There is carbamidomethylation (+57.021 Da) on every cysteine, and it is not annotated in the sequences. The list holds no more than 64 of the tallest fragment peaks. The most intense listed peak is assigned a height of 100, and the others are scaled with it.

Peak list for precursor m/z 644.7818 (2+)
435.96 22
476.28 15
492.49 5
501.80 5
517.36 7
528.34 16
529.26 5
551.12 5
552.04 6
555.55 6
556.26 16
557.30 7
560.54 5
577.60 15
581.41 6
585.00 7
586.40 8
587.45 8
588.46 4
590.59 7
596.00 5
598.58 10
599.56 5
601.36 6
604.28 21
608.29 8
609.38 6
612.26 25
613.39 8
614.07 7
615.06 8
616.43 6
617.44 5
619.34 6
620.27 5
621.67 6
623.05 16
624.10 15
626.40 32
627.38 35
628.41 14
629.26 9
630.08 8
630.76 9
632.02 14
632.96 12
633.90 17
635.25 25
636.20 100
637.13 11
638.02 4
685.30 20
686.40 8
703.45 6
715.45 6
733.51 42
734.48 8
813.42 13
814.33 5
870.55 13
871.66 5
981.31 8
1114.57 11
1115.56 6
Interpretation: [-17.0265]-QGSYHEQSVDR
Assignment confidence: very strong
Molecular formula: C53H77N17O21
Calculated mass: 1287.5480 Da
Mass error: +0.8 ppm
Intensity explained: 43%
Bond coverage: 6 of 10
Source protein: Filaggrin (FLG, P20930)
Protein's organism: Homo sapiens
Neutral mass: 1287.549 Da
Stretches of unproven order: Q1-S3, S8-D10
Annotated peaks: 435.96 (y7++), 476.28 (y4+), 517.36 (y8++), 556.26 (b5+), 557.30 (b5+ iso1), 586.40 (y5-H2O+), 604.28 (y5+), 636.20 (precursor-H2O++), 685.30 (b6+), 686.40 (b6+ iso1), 715.45 (y6-H2O+), 733.51 (y6+), 734.48 (y6+ iso1), 813.42 (b7+), 814.33 (b7+ iso1), 870.55 (y7+), 871.66 (y7+ iso1), 1114.57 (b10+), 1115.56 (b10+ iso1)

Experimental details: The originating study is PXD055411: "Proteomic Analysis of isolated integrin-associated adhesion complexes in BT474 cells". The sample comes from Homo sapiens. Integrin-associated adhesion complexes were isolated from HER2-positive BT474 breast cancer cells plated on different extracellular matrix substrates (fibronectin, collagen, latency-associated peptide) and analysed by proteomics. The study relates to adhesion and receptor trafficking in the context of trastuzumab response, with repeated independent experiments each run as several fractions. Conditions of this sample: strain: BT474; material: isolated integrin-associated adhesion complexes. Instrument: LTQ FT. Fragment m/z values are accurate only to about 0.5.